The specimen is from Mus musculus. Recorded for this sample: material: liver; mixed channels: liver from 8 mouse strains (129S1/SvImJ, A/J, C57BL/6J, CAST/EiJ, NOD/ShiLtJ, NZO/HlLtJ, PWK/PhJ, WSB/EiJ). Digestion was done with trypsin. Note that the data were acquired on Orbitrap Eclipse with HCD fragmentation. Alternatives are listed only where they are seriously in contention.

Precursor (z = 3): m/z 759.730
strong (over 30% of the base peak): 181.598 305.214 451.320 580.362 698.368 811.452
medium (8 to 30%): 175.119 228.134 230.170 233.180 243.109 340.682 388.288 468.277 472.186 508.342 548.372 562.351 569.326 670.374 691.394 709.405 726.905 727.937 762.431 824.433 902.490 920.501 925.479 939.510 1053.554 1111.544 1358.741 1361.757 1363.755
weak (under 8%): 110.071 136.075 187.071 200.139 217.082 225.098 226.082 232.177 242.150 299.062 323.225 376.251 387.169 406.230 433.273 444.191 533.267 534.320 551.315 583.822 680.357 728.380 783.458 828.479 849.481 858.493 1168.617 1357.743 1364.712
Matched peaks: 451.320 y1, 580.362 y2, 709.405 y3, 824.433 y4, 925.479 y5, 1111.544 y7, 468.277 b1, 569.326 b2, 698.368 b3, 811.452 b4, 939.510 b5, 1053.554 b6, 562.351 y2-H2O, 691.394 y3-H2O, 551.315 b2-H2O, 680.357 b3-H2O, 670.374 a3, 783.458 a4, 187.071 internal GE, 200.139 internal NL-CO, 217.082 internal TD, 228.134 internal NL, 242.150 internal LQ, 243.109 internal QN, 136.075 imm. Y, 305.214 cleaved tag
Top candidate: (tmtpro)-YTELQNLGETDEEK(tmtpro)
How sure: 0.99
PTMs: a TMTpro tag on the N-terminus and a TMTpro tag on K14; Calculated mass: 2276.1669 Da; Intensity explained: 57%; Species: Mus musculus; Measured neutral mass: 2276.168 Da; Stretches of unproven order: G8-E9